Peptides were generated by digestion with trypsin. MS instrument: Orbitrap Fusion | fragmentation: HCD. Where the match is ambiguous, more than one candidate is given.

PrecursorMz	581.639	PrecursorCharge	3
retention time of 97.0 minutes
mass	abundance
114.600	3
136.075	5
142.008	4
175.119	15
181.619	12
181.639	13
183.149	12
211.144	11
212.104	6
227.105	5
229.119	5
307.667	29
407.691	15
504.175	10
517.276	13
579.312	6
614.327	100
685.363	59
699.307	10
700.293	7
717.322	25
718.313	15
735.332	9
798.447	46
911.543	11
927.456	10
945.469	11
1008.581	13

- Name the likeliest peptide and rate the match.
  QNYDLTPLIAPNLDR (99%)

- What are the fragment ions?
  imm. Y at 136.08 | y1+ at 175.12 | int PL-CO at 183.15 | int PL at 211.14 | int PN at 212.10 | int DL at 229.12 | y5++ at 307.67 | b4-NH3+ at 504.18 | y4+ at 517.28 | y5+ at 614.33 | y6+ at 685.36 | b6-H2O+ at 717.32 | b6+ at 735.33 | y7+ at 798.45 | b8-H2O+ at 927.46 | b8+ at 945.47 | y9+ at 1008.58